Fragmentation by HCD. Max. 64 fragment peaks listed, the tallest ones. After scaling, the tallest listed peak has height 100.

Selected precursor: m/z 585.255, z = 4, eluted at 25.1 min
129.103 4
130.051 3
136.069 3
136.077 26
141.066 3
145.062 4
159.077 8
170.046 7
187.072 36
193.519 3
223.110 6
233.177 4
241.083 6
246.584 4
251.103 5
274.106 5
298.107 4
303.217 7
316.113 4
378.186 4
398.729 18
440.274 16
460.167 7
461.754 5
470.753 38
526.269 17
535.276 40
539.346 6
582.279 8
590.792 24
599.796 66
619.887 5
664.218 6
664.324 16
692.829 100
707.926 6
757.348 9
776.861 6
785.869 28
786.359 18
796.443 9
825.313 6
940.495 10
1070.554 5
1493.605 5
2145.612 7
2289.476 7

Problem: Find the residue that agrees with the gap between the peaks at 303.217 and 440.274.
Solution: Between the peaks lies a gap of 137.057, matching histidine (H), for which the residue mass is 137.059.

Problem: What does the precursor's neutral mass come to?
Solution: The m/z less the proton mass (1.00728), all multiplied by 4, is 2336.991 Da.

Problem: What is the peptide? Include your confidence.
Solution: {"YSDNGSGSGEGEEEGSGAEVHRK": "99%"}

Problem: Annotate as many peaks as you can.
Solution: y13++ at 692.829, y11++ at 599.796, y10++ at 535.276, y9++ at 470.753, int. GE at 187.072, y15++ at 785.869, Y immonium at 136.077, y11-H2O++ at 590.792, y7++ at 398.729, y10-H2O++ at 526.269, y12++ at 664.324, y3 at 440.274, y9 at 940.495, y7 at 796.443, y14++ at 757.348, int. GE-CO at 159.077, y2 at 303.217, y4 at 539.346, y15-H2O++ at 776.861, b7-NH3 at 664.218, a2 at 223.110, b9 at 825.313, b2 at 251.103, y9-H2O++ at 461.754, int. SGE at 274.106, int. EGE-H2O at 298.107, int. EGE at 316.113, int. GS at 145.062, y1-H2O at 129.103

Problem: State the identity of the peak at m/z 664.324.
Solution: The identity of the m/z 664.324 peak is y12++: the last 12 residues (EEEGSGAEVHRK), charge 2+.

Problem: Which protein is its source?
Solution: Tomoregulin-1 (TMEFF1, Q8IYR6), residues 144 to 166.

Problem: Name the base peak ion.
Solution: The ion y13++ gives the peak at m/z 692.829; it corresponds to the last 13 residues (GEEEGSGAEVHRK), charge 2+.

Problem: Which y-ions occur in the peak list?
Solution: y2, y3, y4, y7, y9, y10, y11, y12, y13, y14 and y15.